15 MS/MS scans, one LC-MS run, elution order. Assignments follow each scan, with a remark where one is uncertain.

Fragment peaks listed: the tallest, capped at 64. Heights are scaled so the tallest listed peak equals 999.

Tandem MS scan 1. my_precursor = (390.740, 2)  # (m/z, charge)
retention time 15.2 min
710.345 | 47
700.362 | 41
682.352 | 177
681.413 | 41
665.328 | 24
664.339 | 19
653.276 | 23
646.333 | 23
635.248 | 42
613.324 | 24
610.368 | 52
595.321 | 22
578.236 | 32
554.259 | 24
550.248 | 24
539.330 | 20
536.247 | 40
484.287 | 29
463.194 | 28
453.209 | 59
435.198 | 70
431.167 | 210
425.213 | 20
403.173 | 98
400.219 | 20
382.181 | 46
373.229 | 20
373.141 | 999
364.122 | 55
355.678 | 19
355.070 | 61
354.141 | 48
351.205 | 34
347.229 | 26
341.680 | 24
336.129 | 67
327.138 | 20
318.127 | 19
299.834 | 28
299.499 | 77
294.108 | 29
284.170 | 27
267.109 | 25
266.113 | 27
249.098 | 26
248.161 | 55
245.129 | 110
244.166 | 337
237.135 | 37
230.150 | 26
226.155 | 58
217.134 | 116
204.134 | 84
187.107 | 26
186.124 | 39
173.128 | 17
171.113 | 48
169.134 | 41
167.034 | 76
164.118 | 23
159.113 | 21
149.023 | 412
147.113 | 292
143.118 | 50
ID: VAAALAHK (likely, 70%); alternatively another sequence or form (unlikely, 30%)
Observed mass: 779.465 Da
Annotation: 147.113 y1, 610.368 y6, 143.118 a2, 171.113 b2, 284.170 y2, 539.330 y5

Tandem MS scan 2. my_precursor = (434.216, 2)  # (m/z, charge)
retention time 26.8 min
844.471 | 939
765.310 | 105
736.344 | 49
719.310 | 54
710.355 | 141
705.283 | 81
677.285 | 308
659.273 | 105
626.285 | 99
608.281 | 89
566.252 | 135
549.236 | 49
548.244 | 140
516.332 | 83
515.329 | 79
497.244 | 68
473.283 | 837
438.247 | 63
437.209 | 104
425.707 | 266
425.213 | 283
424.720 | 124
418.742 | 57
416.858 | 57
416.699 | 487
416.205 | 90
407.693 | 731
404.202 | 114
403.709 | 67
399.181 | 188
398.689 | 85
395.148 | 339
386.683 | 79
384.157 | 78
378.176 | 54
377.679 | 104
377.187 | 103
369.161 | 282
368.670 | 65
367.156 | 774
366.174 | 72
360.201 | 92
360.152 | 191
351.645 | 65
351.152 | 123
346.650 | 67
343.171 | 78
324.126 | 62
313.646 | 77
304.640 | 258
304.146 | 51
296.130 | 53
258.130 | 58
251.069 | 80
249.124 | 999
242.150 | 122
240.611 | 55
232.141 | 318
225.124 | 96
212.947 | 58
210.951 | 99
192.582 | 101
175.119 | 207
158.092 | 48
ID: LQELQGR, carrying an aluminium ion in place of three protons (+23.958 Da) at an undetermined site (probable, 90%)
Observed mass: 866.417 Da
Annotation: 473.283 y4, 367.156 a3, 395.148 b3, 232.141 y2, 425.213 prec-H2O^2+, 369.161 y6-NH3^2+, 425.707 prec-NH3^2+, 304.640 y5-H2O^2+, 175.119 y1, 242.150 b2, 377.679 y6^2+, 626.285 y5, 225.124 b2-NH3, 360.201 y3, 608.281 y5-H2O, 343.171 y3-NH3, 313.646 y5^2+, 368.670 y6-H2O^2+, 158.092 y1-NH3

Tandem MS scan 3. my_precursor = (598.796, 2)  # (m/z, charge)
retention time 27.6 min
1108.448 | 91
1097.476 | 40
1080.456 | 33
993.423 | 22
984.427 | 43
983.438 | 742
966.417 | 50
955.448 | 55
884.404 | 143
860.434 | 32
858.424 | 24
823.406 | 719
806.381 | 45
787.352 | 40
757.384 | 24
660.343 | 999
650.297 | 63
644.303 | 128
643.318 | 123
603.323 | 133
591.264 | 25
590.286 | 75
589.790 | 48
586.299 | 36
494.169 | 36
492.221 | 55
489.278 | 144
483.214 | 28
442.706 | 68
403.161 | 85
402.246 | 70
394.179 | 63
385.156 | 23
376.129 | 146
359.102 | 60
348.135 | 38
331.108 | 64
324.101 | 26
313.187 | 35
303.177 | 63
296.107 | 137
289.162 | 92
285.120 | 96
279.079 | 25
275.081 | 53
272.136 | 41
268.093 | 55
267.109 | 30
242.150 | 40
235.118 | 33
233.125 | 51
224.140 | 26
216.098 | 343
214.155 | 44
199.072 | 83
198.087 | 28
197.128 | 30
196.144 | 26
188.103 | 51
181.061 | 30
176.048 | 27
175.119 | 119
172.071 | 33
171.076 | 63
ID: QLAPHSEQMR (likely, 75%); alternatively another sequence or form (unlikely, 25%)
Observed mass: 1195.577 Da
Annotation: 884.404 y7, 175.119 y1, 590.286 prec-NH3^2+, 442.706 y7^2+, 650.297 y5, 394.179 y6^2+, 955.448 y8, 589.790 prec-H2O^2+, 214.155 a2, 787.352 y6, 242.150 b2, 313.187 b3, 224.140 b2-H2O

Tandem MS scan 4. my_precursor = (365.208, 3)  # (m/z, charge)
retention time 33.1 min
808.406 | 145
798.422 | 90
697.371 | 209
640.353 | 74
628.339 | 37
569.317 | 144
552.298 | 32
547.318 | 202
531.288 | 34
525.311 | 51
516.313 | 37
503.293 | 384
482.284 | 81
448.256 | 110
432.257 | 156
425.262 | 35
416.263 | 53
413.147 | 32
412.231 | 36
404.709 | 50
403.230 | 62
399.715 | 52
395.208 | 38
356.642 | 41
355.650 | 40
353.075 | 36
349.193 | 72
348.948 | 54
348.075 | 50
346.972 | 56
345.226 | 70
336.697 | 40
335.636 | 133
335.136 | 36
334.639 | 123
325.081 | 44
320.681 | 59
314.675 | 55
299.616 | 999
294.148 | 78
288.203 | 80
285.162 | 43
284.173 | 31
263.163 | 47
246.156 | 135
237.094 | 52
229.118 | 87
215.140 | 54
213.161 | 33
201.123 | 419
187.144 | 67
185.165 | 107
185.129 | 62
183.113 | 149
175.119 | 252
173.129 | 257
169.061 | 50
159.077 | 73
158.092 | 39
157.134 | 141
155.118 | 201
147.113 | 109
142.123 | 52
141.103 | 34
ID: T(-h2o)VLTGASGHLR (likely, 80%); alternatively another sequence or form (unlikely, 20%)
Observed mass: 1092.602 Da
Annotation: 175.119 y1, 697.371 y7, 155.118 a2, 183.113 b2, 569.317 y5, 798.422 y8, 482.284 y4, 288.203 y2, 640.353 y6, 349.193 y7^2+, 320.681 y6^2+, 399.715 y8^2+, 285.162 y5^2+, 158.092 y1-NH3, 425.262 y3

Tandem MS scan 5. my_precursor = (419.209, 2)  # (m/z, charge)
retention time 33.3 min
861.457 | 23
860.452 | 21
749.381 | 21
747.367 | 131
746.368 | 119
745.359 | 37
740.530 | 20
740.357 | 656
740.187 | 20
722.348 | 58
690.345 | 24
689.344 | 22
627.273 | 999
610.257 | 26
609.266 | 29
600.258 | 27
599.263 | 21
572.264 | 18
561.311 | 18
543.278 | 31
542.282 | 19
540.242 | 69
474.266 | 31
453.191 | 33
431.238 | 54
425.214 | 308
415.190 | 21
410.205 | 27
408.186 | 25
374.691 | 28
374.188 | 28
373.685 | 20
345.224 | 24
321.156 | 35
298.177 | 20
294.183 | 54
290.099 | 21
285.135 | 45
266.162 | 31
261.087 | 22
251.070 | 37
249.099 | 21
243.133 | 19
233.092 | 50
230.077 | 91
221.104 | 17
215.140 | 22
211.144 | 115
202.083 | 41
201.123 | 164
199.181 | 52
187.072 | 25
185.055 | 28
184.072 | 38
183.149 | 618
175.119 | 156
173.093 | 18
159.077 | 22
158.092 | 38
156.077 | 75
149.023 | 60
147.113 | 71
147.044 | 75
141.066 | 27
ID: PLSDSYR (confident, 99%)
Elemental formula: C36H56N10O13
Share of listed intensity explained: 65%
Observed mass: 836.403 Da
Termini: one end was not made by the enzyme
Annotation: 627.273 y5, 740.357 y6, 183.149 a2, 425.214 y3, 201.123 internal LS, 175.119 y1, 211.144 b2, 540.242 y4, 722.348 y6-H2O, 158.092 y1-NH3, 321.156 y2-NH3, 609.266 y5-H2O, 410.205 prec-H2O^2+, 408.186 y3-NH3, 290.099 internal SDS, 298.177 b3

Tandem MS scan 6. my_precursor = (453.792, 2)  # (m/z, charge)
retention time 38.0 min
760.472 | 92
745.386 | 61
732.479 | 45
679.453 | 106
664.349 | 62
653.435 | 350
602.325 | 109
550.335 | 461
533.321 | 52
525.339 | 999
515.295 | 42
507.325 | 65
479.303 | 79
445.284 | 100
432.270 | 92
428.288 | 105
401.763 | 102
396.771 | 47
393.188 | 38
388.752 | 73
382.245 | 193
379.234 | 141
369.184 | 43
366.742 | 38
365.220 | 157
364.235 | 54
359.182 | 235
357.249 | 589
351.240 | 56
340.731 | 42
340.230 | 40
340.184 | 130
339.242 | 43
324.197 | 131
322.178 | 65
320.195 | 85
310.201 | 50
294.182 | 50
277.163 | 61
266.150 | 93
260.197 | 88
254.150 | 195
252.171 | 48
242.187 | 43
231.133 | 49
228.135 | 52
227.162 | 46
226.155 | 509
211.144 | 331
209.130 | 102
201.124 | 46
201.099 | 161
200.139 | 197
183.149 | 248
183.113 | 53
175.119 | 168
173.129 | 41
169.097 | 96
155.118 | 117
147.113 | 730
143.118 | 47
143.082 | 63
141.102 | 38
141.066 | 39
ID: (+26)-NLKPAPIK (probable, 85%); alternatively another sequence or form (unlikely, 15%)
Share of listed intensity explained: 66%
From protein: Pregnancy zone protein (Pzp, Q61838)
Residues: 1460-1467
Observed mass: 905.569 Da
Annotation: 525.339 y5, 147.113 y1, 357.249 y3, 226.155 a2, 550.335 b5, 653.435 y6, 211.144 internal PI, 183.149 internal PI-CO, 254.150 b2, 382.245 b3, 365.220 b3-NH3, 379.234 internal PAPI, 324.197 b6^2+, 428.288 y4, 445.284 prec-NH3^2+, 169.097 internal PA, 266.150 internal PAP, 760.472 b7, 260.197 y2, 364.235 b3-H2O, 732.479 a7, 242.187 y2-H2O, 141.066 b1, 141.102 internal PA-CO

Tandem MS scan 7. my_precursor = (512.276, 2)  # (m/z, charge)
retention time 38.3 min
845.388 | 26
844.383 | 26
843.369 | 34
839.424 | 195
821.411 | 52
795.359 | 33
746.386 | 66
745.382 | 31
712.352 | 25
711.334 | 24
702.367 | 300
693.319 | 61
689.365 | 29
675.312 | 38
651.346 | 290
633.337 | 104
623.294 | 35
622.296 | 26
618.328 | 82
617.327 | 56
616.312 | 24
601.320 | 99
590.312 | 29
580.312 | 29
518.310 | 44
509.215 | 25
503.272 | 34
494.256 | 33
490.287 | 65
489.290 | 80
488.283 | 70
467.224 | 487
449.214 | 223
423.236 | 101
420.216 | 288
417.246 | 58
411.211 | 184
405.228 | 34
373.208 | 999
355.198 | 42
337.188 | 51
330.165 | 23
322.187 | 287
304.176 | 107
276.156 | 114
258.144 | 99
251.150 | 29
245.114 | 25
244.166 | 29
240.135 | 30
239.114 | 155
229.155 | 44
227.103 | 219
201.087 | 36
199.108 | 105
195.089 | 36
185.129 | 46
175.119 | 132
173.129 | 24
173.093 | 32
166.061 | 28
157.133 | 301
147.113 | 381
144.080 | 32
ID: AIHTLDPEK (confident, 99%)
Elemental formula: C45H74N12O15
Share of listed intensity explained: 75%
From protein: Complement C3 (C3, P01027)
Residues: 943-951
Observed mass: 1022.537 Da
Termini: one end was not made by the enzyme
Annotation: 373.208 y3, 467.224 internal HTLD, 147.113 y1, 157.133 a2, 702.367 y6, 651.346 b6, 420.216 y7^2+, 322.187 b3, 227.103 internal PE, 839.424 y7, 411.211 y7-H2O^2+, 239.114 internal HT, 276.156 y2, 304.176 b3-H2O, 199.108 internal PE-CO, 633.337 b6-H2O, 423.236 b4, 258.144 y2-H2O, 601.320 y5, 821.411 y7-H2O, 185.129 b2, 518.310 b5-H2O, 355.198 y3-H2O, 405.228 b4-H2O, 503.272 prec-H2O^2+, 251.150 internal IH, 330.165 internal TLD

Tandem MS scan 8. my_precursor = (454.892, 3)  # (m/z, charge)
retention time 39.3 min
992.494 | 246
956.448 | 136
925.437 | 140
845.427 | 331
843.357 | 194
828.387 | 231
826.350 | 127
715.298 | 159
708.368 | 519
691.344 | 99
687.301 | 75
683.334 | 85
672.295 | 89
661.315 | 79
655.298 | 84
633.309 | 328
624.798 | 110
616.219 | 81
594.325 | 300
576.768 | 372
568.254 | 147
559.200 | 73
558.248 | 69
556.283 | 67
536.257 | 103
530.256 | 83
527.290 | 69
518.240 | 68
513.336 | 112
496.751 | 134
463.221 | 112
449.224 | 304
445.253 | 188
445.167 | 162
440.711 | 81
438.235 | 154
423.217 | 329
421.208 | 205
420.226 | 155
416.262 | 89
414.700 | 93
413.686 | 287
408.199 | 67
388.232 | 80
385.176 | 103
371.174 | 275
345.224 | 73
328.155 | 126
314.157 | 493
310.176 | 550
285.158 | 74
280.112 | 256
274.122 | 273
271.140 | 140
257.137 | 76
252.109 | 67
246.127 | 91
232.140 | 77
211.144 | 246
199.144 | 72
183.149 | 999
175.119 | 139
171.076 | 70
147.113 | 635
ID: PLC(cam)FHNGVQYK (confident, 99%)
Elemental formula: C62H91N17O16S
Share of listed intensity explained: 68%
From protein: Thrombospondin-1 (Thbs1, P35441)
Residues: 316-326
Observed mass: 1361.654 Da
Termini: one end was not made by the enzyme
Annotation: 183.149 a2, 147.113 y1, 310.176 y2, 708.368 y6, 576.768 y9^2+, 845.427 y7, 423.217 y7^2+, 633.309 y10^2+, 594.325 y5, 413.686 b7^2+, 371.174 b3, 274.122 internal LC(cam), 211.144 b2, 992.494 y8, 421.208 y3-NH3, 445.167 internal C(cam)FH, 420.226 y3-H2O, 438.235 y3, 568.254 y9-NH3^2+, 271.140 internal NGV, 925.437 b8, 496.751 y8^2+, 328.155 b5^2+, 463.221 b8^2+, 624.798 y10-NH3^2+, 385.176 b6^2+, 691.344 y6-NH3, 414.700 y7-NH3^2+, 246.127 internal LC(cam)-CO, 655.298 b5, 285.158 internal GVQ, 558.248 internal LC(cam)FH, 518.240 b4, 252.109 internal HN, 408.199 internal HNGV

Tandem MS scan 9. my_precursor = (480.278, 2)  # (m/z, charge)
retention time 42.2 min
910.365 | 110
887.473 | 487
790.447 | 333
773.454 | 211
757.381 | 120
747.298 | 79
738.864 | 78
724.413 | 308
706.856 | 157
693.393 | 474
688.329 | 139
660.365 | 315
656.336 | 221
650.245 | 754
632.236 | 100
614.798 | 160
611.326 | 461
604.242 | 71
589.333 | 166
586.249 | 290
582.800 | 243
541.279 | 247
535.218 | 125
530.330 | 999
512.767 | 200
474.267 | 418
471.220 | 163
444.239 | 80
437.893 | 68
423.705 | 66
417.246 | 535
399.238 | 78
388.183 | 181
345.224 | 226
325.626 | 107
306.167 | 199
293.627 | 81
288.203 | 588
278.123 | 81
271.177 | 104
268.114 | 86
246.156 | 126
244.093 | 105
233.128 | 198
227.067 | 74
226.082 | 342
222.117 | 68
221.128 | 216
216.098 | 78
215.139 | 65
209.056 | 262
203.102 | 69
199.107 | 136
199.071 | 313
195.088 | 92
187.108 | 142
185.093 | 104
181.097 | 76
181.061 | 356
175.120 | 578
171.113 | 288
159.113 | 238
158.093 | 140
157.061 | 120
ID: SVIAATELR (confident, 99%)
Elemental formula: C41H74N12O14
Share of listed intensity explained: 22%
Observed mass: 958.541 Da
Termini: one end was not made by the enzyme
Annotation: 288.203 y2, 175.120 y1, 417.246 y3, 660.365 y6, 159.113 a2, 773.454 y7, 589.333 y5, 187.108 b2, 158.093 y1-NH3, 271.177 y2-NH3, 399.238 y3-H2O

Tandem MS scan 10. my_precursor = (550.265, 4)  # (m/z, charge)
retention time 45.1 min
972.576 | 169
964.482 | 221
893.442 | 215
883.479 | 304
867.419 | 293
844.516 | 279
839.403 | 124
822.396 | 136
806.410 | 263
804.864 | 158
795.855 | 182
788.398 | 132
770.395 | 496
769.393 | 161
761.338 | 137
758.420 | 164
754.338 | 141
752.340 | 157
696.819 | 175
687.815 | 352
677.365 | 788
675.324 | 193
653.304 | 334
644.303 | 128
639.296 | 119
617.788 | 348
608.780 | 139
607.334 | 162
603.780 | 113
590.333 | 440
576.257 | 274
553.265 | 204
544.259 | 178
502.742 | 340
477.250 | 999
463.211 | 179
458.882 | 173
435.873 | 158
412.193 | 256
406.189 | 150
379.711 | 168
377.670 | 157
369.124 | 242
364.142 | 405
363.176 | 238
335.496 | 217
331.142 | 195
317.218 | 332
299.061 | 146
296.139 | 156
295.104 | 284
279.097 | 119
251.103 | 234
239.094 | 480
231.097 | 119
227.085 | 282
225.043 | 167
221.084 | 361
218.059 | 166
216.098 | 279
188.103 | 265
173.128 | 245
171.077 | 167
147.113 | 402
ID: none found
Observed mass: 2197.031 Da

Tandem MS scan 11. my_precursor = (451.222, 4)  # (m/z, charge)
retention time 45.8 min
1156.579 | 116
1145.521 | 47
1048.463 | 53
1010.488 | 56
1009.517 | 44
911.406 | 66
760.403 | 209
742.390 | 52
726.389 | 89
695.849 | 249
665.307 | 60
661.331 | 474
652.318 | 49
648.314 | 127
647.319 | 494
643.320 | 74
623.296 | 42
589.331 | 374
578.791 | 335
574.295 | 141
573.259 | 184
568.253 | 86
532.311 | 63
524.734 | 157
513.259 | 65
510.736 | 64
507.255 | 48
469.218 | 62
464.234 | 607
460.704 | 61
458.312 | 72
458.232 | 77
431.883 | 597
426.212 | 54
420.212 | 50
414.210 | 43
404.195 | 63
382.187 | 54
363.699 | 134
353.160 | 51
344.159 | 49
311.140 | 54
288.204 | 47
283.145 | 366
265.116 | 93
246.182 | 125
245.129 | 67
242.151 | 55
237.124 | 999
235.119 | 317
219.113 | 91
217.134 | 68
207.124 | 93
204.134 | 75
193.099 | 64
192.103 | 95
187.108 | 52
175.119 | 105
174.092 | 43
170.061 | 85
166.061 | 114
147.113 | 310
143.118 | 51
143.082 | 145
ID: TYFPHFD(-h2o)VSHGSAQVK (possible, 50%); alternatively TYFPHFDVS(-h2o)HGSAQVK (possible, 40%)
The peaks do not settle the modification site.
Observed mass: 1800.859 Da
Annotation under the best match: 237.124 a2, 464.234 y13^3+, 431.883 y12^3+, 647.319 y12^2+, 589.331 y6, 283.145 internal YF-CO, 578.791 y11^2+, 235.119 internal PH, 147.113 y1, 695.849 y13^2+, 363.699 y7^2+, 246.182 y2, 1156.579 y11, 207.124 internal PH-CO, 265.116 b2, 726.389 y7, 217.134 internal FP-CO, 245.129 internal FP, 513.259 y14^3+, 532.311 y5, 665.307 internal PHFD(-h2o)VS, 382.187 internal FPH, 311.140 internal YF, 187.108 internal VS, 353.160 internal HGSA, 344.159 internal FD(-h2o)V, 1009.517 y10

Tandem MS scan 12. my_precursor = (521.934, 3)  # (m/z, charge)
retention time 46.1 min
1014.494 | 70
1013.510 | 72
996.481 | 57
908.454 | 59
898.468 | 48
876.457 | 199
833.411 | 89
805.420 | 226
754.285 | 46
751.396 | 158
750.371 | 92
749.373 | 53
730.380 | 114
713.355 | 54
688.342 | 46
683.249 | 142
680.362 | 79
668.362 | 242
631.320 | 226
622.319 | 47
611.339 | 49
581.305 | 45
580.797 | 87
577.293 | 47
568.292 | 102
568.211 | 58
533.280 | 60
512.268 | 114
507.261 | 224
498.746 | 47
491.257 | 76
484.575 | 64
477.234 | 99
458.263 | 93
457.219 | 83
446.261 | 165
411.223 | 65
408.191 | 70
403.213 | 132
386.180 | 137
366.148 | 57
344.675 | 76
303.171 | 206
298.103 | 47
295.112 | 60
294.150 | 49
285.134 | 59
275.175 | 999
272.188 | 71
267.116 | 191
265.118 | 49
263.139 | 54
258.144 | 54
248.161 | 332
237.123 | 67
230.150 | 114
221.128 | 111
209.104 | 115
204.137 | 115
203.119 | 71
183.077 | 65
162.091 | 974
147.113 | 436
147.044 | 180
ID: (+26)-IYTFHAHGVTYTK (probable, 85%); alternatively another sequence or form (unlikely, 15%)
Share of listed intensity explained: 57%
From protein: Ceruloplasmin (Cp, Q61147)
Residues: 116-128
Observed mass: 1562.780 Da
Annotation: 275.175 a2, 147.113 y1, 248.161 y2, 668.362 y6, 631.320 y11^2+, 805.420 y7, 507.261 y9^2+, 303.171 b2, 876.457 y8, 386.180 internal TFH, 403.213 y7^2+, 209.104 internal HA, 512.268 y4, 230.150 y2-H2O, 568.292 b10-H2O^2+, 477.234 b8^2+, 580.797 y10^2+, 457.219 internal TFHA, 344.675 b5^2+, 1013.510 y9, 237.123 internal YT-CO, 411.223 y3, 533.280 b4-H2O, 285.134 internal FH, 996.481 y9-NH3, 258.144 internal GVT, 611.339 y5, 265.118 internal YT, 622.319 y11-H2O^2+, 498.746 y9-NH3^2+, 577.293 b10^2+, 688.342 b5

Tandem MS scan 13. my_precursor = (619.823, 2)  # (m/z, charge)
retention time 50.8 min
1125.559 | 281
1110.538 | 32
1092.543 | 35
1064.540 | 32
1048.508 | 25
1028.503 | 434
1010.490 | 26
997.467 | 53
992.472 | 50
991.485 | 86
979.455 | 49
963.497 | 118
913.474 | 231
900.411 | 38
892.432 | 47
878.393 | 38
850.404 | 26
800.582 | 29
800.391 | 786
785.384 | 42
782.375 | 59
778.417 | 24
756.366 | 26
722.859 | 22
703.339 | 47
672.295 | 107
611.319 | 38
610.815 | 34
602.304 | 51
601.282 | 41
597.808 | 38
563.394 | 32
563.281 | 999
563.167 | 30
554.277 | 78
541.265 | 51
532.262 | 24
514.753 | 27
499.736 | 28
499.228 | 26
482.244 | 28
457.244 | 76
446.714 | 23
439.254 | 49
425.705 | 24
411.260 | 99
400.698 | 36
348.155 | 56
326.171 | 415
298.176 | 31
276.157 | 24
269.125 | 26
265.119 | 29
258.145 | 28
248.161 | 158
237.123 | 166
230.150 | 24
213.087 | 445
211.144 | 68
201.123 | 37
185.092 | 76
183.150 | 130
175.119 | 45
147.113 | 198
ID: no peptide assigned
Observed mass: 1237.631 Da

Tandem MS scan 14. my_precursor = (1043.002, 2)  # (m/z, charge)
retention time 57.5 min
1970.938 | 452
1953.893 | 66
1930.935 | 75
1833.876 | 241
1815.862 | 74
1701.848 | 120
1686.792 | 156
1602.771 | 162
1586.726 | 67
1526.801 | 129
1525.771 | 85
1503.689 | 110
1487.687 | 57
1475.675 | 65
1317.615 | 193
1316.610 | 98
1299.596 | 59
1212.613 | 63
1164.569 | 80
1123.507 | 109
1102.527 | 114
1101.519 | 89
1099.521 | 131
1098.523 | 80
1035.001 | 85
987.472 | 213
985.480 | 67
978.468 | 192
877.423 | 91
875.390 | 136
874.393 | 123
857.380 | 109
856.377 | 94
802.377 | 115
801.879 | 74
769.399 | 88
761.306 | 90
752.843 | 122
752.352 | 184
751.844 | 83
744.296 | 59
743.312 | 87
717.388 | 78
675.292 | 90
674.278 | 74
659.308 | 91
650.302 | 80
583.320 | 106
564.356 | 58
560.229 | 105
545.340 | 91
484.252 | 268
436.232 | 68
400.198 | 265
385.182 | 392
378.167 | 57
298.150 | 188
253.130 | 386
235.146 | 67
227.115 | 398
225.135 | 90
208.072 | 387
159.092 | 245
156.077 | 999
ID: unassigned
Observed mass: 2083.989 Da

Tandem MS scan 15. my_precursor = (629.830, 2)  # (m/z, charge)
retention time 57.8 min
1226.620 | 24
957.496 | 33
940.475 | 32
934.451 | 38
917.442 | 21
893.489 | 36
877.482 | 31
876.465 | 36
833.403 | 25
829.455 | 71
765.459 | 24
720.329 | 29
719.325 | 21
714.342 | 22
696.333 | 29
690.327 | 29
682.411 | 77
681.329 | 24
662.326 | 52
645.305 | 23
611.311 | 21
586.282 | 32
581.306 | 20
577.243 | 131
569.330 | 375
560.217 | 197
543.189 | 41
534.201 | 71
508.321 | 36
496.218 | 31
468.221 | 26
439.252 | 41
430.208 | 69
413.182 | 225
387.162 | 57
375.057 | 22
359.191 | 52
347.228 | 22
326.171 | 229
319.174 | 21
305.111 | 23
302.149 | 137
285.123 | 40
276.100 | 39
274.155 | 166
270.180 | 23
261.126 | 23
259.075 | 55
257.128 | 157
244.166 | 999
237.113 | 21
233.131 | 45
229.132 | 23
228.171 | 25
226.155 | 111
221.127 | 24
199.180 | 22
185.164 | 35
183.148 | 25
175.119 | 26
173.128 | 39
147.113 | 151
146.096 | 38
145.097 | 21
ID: (+26)-QFQM(ox)IPLDPK (probable, 85%); alternatively another sequence or form (unlikely, 15%)
Share of listed intensity explained: 70%
From protein: Thrombospondin-1 (Thbs1, Q80YQ1)
Residues: 960-969
Observed mass: 1257.645 Da
Annotation: 244.166 y2, 569.330 y5, 326.171 internal PLD, 413.182 b3-NH3, 560.217 b4-NH3, 274.155 a2, 147.113 y1, 302.149 b2, 577.243 b4, 226.155 y2-H2O, 682.411 y6, 829.455 y7, 430.208 b3, 359.191 y3, 233.131 internal M(ox)I-CO, 439.252 internal IPLD, 285.123 b2-NH3, 276.100 internal QM(ox), 957.496 y8, 940.475 y8-NH3, 690.327 b5, 261.126 internal M(ox)I

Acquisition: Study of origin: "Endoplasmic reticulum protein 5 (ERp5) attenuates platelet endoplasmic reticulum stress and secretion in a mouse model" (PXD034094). The sample was sourced from Mus musculus. The study asks how loss of the intracellular protein disulphide isomerase ERp5 (Pdia6) affects platelet ER stress and secretion, using mice with a platelet-specific ERp5 knockout (Pf4Cre+/ERp5fl/fl) and wild-type controls. Platelet lysates and thrombin-activated releasates were profiled by label-free proteomics. Recorded for this sample: genotype: wild type; material: platelet releasate; treatment: thrombin 0.5 U/ml; time: 5 min; sex: male. Proteolysis was carried out with trypsin. Fragmentation by HCD; spectra measured on Q Exactive HF.